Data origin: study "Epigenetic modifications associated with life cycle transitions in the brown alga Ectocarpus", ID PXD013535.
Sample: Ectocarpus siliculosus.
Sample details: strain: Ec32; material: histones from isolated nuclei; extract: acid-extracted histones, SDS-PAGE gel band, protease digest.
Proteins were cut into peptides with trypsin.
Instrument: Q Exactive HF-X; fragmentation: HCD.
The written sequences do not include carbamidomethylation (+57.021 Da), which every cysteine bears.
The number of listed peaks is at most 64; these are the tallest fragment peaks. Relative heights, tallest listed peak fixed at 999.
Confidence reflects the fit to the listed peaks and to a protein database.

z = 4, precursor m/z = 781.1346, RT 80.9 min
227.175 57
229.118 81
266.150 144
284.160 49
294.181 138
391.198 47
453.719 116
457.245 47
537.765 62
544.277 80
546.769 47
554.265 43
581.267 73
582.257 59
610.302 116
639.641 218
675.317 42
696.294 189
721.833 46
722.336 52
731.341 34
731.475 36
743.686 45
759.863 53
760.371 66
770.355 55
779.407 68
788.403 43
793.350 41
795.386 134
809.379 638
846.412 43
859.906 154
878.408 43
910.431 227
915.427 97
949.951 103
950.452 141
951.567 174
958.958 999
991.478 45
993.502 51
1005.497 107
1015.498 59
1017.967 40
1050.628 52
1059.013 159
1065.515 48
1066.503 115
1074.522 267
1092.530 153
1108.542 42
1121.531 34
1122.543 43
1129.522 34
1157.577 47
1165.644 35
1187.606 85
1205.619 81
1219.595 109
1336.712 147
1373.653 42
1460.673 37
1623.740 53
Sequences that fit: {"DIDTHNLPVSLPTEATTNREELMSYFK": 0.99}
Chemical formula: C136H213N35O47S | Calculated monoisotopic mass: 3120.5074 Da | Share of listed intensity explained: 71% | Cleavages seen: 17 of 26 | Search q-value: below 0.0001 | Protein: pyruvate dehydrogenase (acetyl-transferring) (Pyruvate, D7FIP4) | Position in protein: 14-40 | Order not fixed by the main ion series: D1-I2, D3-H5, T16-E21, F26-K27
Fragment matches: 294.181 (y2) | 457.245 (y3) | 544.277 (y4) | 675.317 (y5) | 788.403 (y6) | 759.863 (y12^2+) | 795.386 (y13^2+) | 859.906 (y14^2+) | 910.431 (y15^2+) | 958.958 (y16^2+) | 639.641 (y16^3+) | 1015.498 (y17^2+) | 1059.013 (y18^2+) | 1108.542 (y19^2+) | 229.118 (b2) | 582.257 (b5) | 696.294 (b6) | 809.379 (b7) | 453.719 (b8^2+) | 1005.497 (b9) | 1092.530 (b10) | 546.769 (b10^2+) | 1205.619 (b11) | 949.951 (y16-H2O^2+) | 1074.522 (b10-H2O) | 537.765 (b10-H2O^2+) | 1187.606 (b11-H2O) | 266.150 (internal PVS-H2O) | 284.160 (internal PVS) | 760.371 (y12^2+ M+1) | 950.452 (y16-H2O^2+ M+1)